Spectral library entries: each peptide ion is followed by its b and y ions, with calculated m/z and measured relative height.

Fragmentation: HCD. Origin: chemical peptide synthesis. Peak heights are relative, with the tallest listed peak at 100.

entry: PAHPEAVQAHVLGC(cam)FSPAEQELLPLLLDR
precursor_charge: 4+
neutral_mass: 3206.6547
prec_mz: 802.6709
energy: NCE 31
[169.0972,10] b(2)
[175.1190,16] y(1)
[306.1561,11] b(3)
[363.7291,16] y(6)^2
[403.2299,4] y(3)
[516.3140,10] y(4)
[519.7594,10] b(10)^2
[569.2936,4] b(11)^2
[625.8356,8] b(12)^2
[654.3464,4] b(13)^2
[726.4509,100] y(6)
[734.3617,10] b(14)^2
[752.6882,13] b(21)^3
[807.8959,9] b(15)^2
[839.5349,23] y(7)
[851.4119,34] b(16)^2
[935.4568,15] b(18)^2
[952.6190,18] y(8)
[999.9781,20] b(19)^2
[1064.0074,6] b(20)^2
[1081.6616,9] y(9)
[1128.5288,9] b(21)^2
[1209.7201,7] y(10)
[1250.6641,4] b(12)

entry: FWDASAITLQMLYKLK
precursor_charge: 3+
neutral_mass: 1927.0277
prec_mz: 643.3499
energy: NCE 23
[147.1128,1] y(1)
[260.1969,1] y(2)
[334.1550,24] b(2)
[388.2918,1] y(3)
[398.2435,1] y(6)^2
[449.1819,5] b(3)
[462.2728,1] y(7)^2
[518.8148,1] y(8)^2
[520.2191,1] b(4)
[551.3552,1] y(4)
[569.3386,1] y(9)^2
[607.2511,1] b(5)
[625.8807,1] y(10)^2
[661.3992,2] y(11)^2
[664.4392,1] y(5)
[678.2882,1] b(6)
[704.9153,6] y(12)^2
[740.4338,11] y(13)^2
[791.3723,1] b(7)
[795.4797,1] y(6)
[797.9473,100] y(14)^2
[890.9869,20] y(15)^2
[923.5383,2] y(7)
[1036.6223,1] y(8)
[1137.6700,1] y(9)
[1250.7542,1] y(10)

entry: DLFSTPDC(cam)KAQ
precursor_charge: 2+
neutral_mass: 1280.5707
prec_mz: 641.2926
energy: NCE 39
[147.0764,30] y(1)
[218.1135,4] y(2)
[229.1183,100] b(2)
[346.2085,22] y(3)
[359.6631,23] y(6)^2
[376.1867,14] b(3)
[410.1869,3] y(7)^2
[463.2187,4] b(4)
[506.2391,25] y(4)
[621.2661,8] y(5)
[718.3188,39] y(6)
[819.3665,6] y(7)
[906.3986,5] y(8)
[1053.4669,1] y(9)

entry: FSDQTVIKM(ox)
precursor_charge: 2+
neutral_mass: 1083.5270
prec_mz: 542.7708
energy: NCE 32
[166.0532,34] y(1)
[235.1077,36] b(2)
[253.6540,1] y(4)^2
[294.1482,100] y(2)
[350.1347,11] b(3)
[368.2071,2] y(6)^2
[407.2323,54] y(3)
[460.2478,2] b(8)^2
[469.2366,1] y(8)^2
[478.1932,7] b(4)
[506.3007,23] y(4)
[579.2409,5] b(5)
[607.3484,35] y(5)
[678.3093,4] b(6)
[735.4069,11] y(6)
[791.3934,2] b(7)
[850.4339,27] y(7)
[937.4659,29] y(8)

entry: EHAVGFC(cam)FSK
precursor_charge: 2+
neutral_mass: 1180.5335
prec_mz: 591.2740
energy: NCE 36
[147.1128,16] y(1)
[234.1448,32] y(2)
[267.1088,100] b(2)
[338.1459,59] b(3)
[381.2133,28] y(3)
[401.1711,1] b(7)^2
[437.2143,5] b(4)
[494.2358,5] b(5)
[526.7527,16] y(9)^2
[541.2439,29] y(4)
[641.3042,8] b(6)
[688.3123,10] y(5)
[745.3338,58] y(6)
[801.3348,6] b(7)
[844.4022,39] y(7)
[915.4393,60] y(8)
[948.4033,1] b(8)